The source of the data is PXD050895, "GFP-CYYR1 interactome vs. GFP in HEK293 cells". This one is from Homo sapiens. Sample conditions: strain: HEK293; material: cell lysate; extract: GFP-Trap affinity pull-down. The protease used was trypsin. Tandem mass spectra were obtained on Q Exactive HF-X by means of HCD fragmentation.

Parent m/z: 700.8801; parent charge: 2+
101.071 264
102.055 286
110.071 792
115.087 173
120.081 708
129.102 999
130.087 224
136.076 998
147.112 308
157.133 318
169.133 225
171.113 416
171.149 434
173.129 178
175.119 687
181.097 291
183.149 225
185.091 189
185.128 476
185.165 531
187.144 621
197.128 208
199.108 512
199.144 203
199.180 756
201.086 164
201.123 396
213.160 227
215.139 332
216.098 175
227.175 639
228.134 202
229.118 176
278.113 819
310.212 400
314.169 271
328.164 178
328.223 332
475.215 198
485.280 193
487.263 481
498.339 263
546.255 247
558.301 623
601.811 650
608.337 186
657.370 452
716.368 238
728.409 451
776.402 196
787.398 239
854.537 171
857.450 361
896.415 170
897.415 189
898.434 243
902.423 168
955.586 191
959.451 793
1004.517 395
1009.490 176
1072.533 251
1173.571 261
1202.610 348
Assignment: VVPTFEAVAPQSR [99%]
Chemical formula: C63H101N17O19
Share of listed intensity explained: 29%
Backbone bonds with an ion: 8 of 12
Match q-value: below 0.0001
Protein match: HAUS augmin-like complex subunit 5 (HAUS5, O94927)
Location: 429-441
Species: Homo sapiens
Neutral mass: 1399.746 Da
Residues the ladder does not order: P3-T4, P10-S12
What each peak is: [(175.119, "y1"), (487.263, "y4"), (558.301, "y5"), (657.370, "y6"), (728.409, "y7"), (857.450, "y8"), (1004.517, "y9"), (1202.610, "y11"), (601.811, "y11^2+"), (199.144, "b2"), (171.149, "a2"), (475.215, "int. PTFE"), (546.255, "int. PTFEA"), (101.071, "imm Q"), (102.055, "imm E"), (120.081, "imm F")]